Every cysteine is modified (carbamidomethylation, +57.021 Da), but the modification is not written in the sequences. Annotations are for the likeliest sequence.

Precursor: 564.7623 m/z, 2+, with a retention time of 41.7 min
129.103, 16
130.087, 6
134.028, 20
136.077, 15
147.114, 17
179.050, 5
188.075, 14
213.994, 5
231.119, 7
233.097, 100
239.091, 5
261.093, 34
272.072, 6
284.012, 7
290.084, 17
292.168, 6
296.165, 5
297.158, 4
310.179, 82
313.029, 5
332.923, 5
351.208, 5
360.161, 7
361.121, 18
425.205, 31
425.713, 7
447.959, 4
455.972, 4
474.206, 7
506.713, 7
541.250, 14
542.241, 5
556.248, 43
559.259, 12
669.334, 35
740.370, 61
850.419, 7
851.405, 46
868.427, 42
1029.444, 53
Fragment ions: 147.114 [y1 +K]; 310.179 [y2 +Y]; 425.205 [y3 +D]; 556.248 [y4 +M]; 669.334 [y5 +L]; 740.370 [y6 +A]; 1029.444 [y8 +CQ(+0.98)]; 129.103 [y1-H2O]; 130.087 [y1-NH3]; 292.168 [y2-H2O]; 851.405 [y7-H2O]; 506.713 [y8-NH3++]; 290.084 [int. CQ(+0.98)]; 360.161 [int. LMD]; 361.121 [int. CQ(+0.98)A]; 474.206 [int. CQ(+0.98)AL]; 136.077 [immonium Y]
Peptide: VCQ(+0.98)ALMDYK (prob. 0.55); VCQALMDYK isolated at M+1 (prob. 0.40)
Organism: Homo sapiens

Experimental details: Derived from Homo sapiens. enzyme=trypsin. Tandem mass spectra were obtained by HCD.